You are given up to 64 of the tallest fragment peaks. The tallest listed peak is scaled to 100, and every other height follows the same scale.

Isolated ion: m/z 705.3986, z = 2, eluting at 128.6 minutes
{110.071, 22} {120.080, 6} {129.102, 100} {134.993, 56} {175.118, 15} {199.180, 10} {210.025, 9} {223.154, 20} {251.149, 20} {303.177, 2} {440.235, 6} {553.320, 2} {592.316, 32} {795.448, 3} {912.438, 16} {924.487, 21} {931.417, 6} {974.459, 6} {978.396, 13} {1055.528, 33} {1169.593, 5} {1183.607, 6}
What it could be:
1. LLKMEELLHQR - secure, 99%
Modifications: none | Formula: C62H108N18O17S | Precursor mass error: -2.4 ppm | Bonds covered: 8 of 10 | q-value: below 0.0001 | Protein: Chaperone protein ClpB (clpB, Q88Q71) | Protein positions: 559-569 | Protein's organism: Pseudomonas putida | Precursor neutral mass: 1408.783 Da
Peak identities:
mz,ion
110.071,imm H
175.118,y1
199.180,a2
303.177,y2
440.235,y3
553.320,y4
592.316,y9++
795.448,y6
924.487,y7
1055.528,y8

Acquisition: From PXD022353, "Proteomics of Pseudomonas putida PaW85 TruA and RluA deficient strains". The sample derives from Pseudomonas putida KT2440. Conditions of this sample: strain: PaW85 (KT2440 isogenic); material: whole cells; genotype: rluA deletion; medium: M9 glucose + casamino acids; time: mid-log phase. Digestion was done with trypsin. Spectra were acquired on LTQ Orbitrap XL.